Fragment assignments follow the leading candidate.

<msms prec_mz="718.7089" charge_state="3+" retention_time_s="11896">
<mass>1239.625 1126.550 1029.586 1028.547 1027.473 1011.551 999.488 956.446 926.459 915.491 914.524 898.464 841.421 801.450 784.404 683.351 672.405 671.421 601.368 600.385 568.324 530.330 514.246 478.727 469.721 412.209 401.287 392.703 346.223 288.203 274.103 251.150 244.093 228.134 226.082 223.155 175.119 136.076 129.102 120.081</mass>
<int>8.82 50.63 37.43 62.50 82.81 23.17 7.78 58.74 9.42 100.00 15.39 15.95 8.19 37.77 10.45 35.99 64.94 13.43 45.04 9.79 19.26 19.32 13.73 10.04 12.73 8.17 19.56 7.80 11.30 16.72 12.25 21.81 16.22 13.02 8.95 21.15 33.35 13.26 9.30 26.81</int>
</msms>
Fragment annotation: 175.12 -> y1 +R, 288.20 -> y2 +L, 401.29 -> y3 +I, 530.33 -> y4 +Q[Deamidated], 601.37 -> y5 +A, 672.41 -> y6 +A, 801.45 -> y7 +E, 915.49 -> y8 +N, 251.15 -> b2 +HI, 568.32 -> b5 +LGF, 683.35 -> b6 +D, 784.40 -> b7 +T, 392.70 -> b7++, 841.42 -> b8 +G, 956.45 -> b9 +D, 478.73 -> b9++, 514.25 -> b10++ +A, 1126.55 -> b11 +V, 1239.63 -> b12 +L, 898.46 -> y8-NH3, 1011.55 -> y9-NH3, 346.22 -> b3-H2O, 412.21 -> b8-H2O++, 469.72 -> b9-H2O++, 223.16 -> a2, 226.08 -> internal-NE-H2O, 228.13 -> internal-LN, 244.09 -> internal-NE, 274.10 -> internal-DTG, 120.08 -> imm F
Proposed sequence: HILGFDTGDAVLNEAAQ[Deamidated]ILR
Confidence: 0.99
Also possible: none close
Precursor error: -3.2 ppm | Cleavages seen: 16 of 19 | Protein: RNA transcription, translation and transport factor protein (RTRAF, Q9Y224) | Residues: 186-205 | Taxon: Homo sapiens | Order taken from the database: H1-I2, L3-F5

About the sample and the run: organism=Homo sapiens. Peptides were generated by digestion with trypsin. For these spectra the fragmentation method was HCD.